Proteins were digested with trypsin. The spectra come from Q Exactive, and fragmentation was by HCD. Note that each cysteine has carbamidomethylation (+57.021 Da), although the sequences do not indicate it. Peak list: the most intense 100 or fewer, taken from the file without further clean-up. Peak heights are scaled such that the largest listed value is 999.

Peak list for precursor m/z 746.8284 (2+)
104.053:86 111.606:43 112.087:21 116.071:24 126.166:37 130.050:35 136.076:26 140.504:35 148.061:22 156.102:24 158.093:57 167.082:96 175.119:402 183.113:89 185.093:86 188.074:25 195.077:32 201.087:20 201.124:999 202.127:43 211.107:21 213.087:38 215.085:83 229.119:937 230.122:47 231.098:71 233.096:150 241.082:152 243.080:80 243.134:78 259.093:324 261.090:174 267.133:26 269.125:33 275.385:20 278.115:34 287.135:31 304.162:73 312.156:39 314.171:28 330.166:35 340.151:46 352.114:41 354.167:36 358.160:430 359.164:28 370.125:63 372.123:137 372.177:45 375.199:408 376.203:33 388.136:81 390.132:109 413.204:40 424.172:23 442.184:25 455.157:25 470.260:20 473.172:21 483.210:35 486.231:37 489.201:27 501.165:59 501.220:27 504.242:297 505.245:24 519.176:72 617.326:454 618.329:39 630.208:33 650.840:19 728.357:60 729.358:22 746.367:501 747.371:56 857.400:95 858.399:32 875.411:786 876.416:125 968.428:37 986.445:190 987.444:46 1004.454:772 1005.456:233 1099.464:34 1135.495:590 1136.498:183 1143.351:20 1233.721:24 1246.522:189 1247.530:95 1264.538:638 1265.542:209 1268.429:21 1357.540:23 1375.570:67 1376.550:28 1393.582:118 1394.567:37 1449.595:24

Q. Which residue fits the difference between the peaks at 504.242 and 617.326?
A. Difference 113.084, in line with leucine or isoleucine (L/I) (residue mass 113.084).

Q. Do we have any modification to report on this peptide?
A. No.

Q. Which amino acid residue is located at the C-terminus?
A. Residue: arginine (R).

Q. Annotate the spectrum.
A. 175.119 is y1 | 304.162 is y2 | 375.199 is y3 | 504.242 is y4 | 617.326 is y5 | 875.411 is y7 | 1004.454 is y8 | 1135.495 is y9 | 1264.538 is y10 | 1393.582 is y11 | 229.119 is b2 | 358.160 is b3 | 489.201 is b4 | 158.093 is y1-NH3 | 287.135 is y2-NH3 | 486.231 is y4-H2O | 728.357 is y6-H2O | 857.400 is y7-H2O | 986.445 is y8-H2O | 1246.522 is y10-H2O | 1375.570 is y11-H2O | 1376.550 is y11-NH3 | 211.107 is b2-H2O | 340.151 is b3-H2O | 201.124 is a2 | 330.166 is a3 | 201.087 is int EA | 231.098 is int EE-CO | 233.096 is int EM-CO | 241.082 is int EE-H2O | 243.080 is int EM-H2O | 243.134 is int EL | 259.093 is int EE | 261.090 is int EM | 314.171 is int LEA | 354.167 is int EEL-H2O | 370.125 is int EEE-H2O | 372.123 is int EEM-H2O | 372.177 is int EEL | 388.136 is int EEE | 390.132 is int EEM | 501.220 is int EEEL | 519.176 is int EEME | 104.053 is Imm-M | 112.087 is Imm-R-NH3 | 202.127 is a2 13C | 230.122 is b2 13C | 359.164 is b3 13C | 376.203 is y3 13C | 505.245 is y4 13C | 618.329 is y5 13C | 729.358 is y6-H2O 13C | 858.399 is y7-H2O 13C | 876.416 is y7 13C | 987.444 is y8-H2O 13C | 1005.456 is y8 13C | 1136.498 is y9 13C | 1247.530 is y10-H2O 13C | 1265.542 is y10 13C

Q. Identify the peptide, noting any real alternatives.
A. VEEMEEELEAER (99%)

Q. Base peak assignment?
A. Ion a2 is the peak at m/z 201.124: the first 2 residues (VE), charge 1+, minus CO.